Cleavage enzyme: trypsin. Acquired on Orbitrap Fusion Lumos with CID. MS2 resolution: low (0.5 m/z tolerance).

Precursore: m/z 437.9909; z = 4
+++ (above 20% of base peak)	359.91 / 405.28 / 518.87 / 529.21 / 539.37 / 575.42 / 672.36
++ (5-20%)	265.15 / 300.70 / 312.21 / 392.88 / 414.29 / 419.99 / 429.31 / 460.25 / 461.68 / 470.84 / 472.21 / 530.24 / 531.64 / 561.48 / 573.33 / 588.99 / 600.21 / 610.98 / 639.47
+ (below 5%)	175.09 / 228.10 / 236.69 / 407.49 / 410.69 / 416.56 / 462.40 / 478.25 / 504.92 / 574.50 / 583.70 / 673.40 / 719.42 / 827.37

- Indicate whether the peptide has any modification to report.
  Yes, list a TMT 6/10/11-plex tag on the N-terminus and carbamidomethylation on C11.

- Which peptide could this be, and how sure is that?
  [TMT6plex]-ETLVHLNLAGC[Carbamidomethyl]HR
Certainty: firm

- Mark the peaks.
  m/z 175.09: y1
m/z 236.69: y3++
m/z 265.15: y4++
m/z 300.70: y5++
m/z 312.21: y2
m/z 359.91: y9+++
m/z 405.28: b5++
m/z 414.29: y7++
m/z 460.25: b2
m/z 461.68: b6++
m/z 470.84: y8++
m/z 472.21: y3
m/z 518.87: b7++
m/z 529.21: y4
m/z 530.24: y4 13C
m/z 539.37: y9++
m/z 573.33: b3
m/z 574.50: b3 13C
m/z 575.42: b8++
m/z 588.99: y10++
m/z 600.21: y5
m/z 610.98: b9++
m/z 639.47: b10++
m/z 672.36: b4
m/z 673.40: b4 13C
m/z 719.42: b11++
m/z 827.37: y7

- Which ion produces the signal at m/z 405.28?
  The ion observed at m/z 405.28 is b5++. It represents the first 5 residues (ETLVH), charge 2+.

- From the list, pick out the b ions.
  b2, b3, b4, b5, b6, b7, b8, b9, b10 and b11.

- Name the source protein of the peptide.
  F-box/LRR-repeat protein 19 (FBXL19, Q6PCT2), residues 627 to 639.

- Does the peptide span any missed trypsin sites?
  No missed cleavages.